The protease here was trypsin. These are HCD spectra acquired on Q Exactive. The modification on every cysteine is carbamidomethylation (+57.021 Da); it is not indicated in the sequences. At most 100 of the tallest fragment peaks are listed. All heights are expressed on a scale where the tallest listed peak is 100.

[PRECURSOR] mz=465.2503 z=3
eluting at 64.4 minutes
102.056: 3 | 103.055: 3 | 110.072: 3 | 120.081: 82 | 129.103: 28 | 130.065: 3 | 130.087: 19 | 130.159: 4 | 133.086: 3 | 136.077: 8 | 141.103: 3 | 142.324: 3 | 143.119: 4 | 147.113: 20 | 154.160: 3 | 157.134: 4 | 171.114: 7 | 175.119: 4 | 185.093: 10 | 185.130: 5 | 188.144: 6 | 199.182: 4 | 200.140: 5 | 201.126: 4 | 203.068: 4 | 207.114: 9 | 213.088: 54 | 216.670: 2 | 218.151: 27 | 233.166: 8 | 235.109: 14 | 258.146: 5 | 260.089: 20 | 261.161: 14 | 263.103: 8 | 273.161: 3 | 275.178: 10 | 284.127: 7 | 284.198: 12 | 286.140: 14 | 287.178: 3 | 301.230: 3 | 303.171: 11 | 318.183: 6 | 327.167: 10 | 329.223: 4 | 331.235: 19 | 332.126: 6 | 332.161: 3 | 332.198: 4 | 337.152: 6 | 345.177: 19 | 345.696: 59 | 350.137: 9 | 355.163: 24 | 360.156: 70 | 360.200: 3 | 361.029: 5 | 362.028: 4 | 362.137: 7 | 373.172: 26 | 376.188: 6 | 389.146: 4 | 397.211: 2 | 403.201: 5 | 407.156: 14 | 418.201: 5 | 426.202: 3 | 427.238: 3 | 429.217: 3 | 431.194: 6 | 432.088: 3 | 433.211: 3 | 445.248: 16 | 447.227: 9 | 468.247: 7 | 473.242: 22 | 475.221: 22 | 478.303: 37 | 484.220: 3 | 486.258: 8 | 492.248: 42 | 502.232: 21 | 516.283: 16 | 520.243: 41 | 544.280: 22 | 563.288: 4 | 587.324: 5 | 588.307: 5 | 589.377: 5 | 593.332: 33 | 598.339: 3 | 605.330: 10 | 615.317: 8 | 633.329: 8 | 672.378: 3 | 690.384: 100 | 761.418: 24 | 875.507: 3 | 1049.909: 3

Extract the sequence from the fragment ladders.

The neutral mass is 1392.729 Da for the 3+ precursor at m/z 465.2503.

y series, C-terminal end first, starting from the mass of water plus a proton (19.018):
y1 147.113: +128.095 = K
y2 218.151: +71.038 = A
y3 331.235: +113.084 = L/I
y4 478.303: +147.068 = F
y5 593.332: +115.029 = D
y6 690.384: +97.052 = P
y7 761.418: +71.034 = A
What is left from the last y ion to MH+: 632.32 = a gap of unknown composition

b series, read from the N-terminus, starting from a proton (1.007):
b2 235.109: +234.102 = a gap that fits A + Y, or F + S, or H + P (order open)
b3 350.137: +115.028 = D
b4 407.156: +57.019 = G
b5 520.243: +113.087 = L/I
b6 633.329: +113.086 = L/I

These singly charged ions give only part of the sequence: [234.102]DGLLAPDFLAK. L stands for leucine or isoleucine, which have the same mass.

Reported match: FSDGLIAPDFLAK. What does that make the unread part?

The gap of 234.102 is FS, calculated 234.100.
Calculated mass 1392.729 Da; observed 1392.729 Da.

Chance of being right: 0.99
Peak assignments: imm. F (120.081), y1-H2O (129.103), y1-NH3 (130.087), GL-CO internal (143.119), y1 (147.113), IA-CO internal (157.134), GL internal (171.114), PD-CO internal (185.093), IA internal (185.130), y2-H2O (200.140), y2-NH3 (201.126), SD internal (203.068), a2 (207.114), PD internal (213.088), y2 (218.151), FL-CO internal (233.166), b2 (235.109), SDG internal (260.089), FL internal (261.161), DF internal (263.103), APD internal (284.127), GLI internal (284.198), DGL internal (286.140), y3 (331.235), b3-H2O (332.126), FLA internal (332.198), y6^2 (345.696), b3 (350.137), PDF internal (360.156), SDGL internal (373.172), DFL internal (376.188), b4-H2O (389.146), IAPD internal (397.211), b4 (407.156), APDF internal (431.194), DFLA internal (447.227), PDFL internal (473.242), y4 (478.303), a5 (492.248), b5-H2O (502.232), b5 (520.243), PDFLA internal (544.280), y5 (593.332), a6 (605.330), b6-H2O (615.317), b6 (633.329), y6-H2O (672.378), y6 (690.384), y7 (761.418)